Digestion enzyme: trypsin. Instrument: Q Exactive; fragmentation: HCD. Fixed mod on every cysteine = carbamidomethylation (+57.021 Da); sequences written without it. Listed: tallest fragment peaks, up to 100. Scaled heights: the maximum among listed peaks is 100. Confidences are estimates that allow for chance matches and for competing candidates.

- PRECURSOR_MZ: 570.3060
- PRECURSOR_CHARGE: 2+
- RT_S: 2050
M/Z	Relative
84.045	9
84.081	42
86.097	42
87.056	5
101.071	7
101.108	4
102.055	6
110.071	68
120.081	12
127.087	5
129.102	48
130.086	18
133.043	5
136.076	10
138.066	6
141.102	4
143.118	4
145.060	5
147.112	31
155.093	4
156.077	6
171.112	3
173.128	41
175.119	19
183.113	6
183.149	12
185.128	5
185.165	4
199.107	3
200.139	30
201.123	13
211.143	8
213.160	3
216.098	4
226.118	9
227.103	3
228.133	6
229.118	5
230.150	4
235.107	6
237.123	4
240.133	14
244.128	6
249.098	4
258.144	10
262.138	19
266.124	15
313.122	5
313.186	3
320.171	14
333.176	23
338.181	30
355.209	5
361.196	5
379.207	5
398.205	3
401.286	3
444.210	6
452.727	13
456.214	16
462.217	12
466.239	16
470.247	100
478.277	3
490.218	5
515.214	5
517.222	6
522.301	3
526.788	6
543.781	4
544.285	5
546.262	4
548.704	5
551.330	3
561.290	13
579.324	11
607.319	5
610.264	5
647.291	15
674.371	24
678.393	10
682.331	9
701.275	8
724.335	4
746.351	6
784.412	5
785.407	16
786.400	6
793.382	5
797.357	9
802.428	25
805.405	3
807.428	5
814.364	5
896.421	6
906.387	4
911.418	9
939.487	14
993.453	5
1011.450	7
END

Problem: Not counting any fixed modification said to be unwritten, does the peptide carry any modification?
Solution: No, there is none to report.

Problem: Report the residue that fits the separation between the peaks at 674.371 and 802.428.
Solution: The residue matching the gap of 128.057 is glutamine (Q), residue mass 128.059.

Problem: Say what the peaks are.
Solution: 147.112: y1 | 262.138: y2 | 333.176: y3 | 462.217: y4 | 561.290: y5 | 674.371: y6 | 802.428: y7 | 939.487: y8 | 470.247: y8++ | 526.788: y9++ | 201.123: b2 | 338.181: b3 | 466.239: b4 | 579.324: b5 | 678.393: b6 | 807.428: b7 | 129.102: y1-H2O | 130.086: y1-NH3 | 244.128: y2-H2O | 444.210: y4-H2O | 784.412: y7-H2O | 785.407: y7-NH3 | 183.113: b2-H2O | 320.171: b3-H2O | 173.128: a2 | 551.330: a5 | 185.165: internal LV-CO | 213.160: internal LV | 229.118: internal VE | 266.124: internal HQ | 379.207: internal LHQ | 478.277: internal HQLV | 84.045: imm. E-H2O | 84.081: imm. K-NH3 | 86.097: imm. L/I | 101.071: imm. Q | 101.108: imm. K | 102.055: imm. E | 110.071: imm. H

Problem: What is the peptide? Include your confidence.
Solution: SLHQLVEADK, probability 99%
Likely co-fragmented peptide: KDVDCAYLR, 2+, precursor 570.28. Ions: 175.119: y1 | 522.301: y4 | 682.331: y5 | 797.357: y6 | 896.421: y7 | 1011.450: y8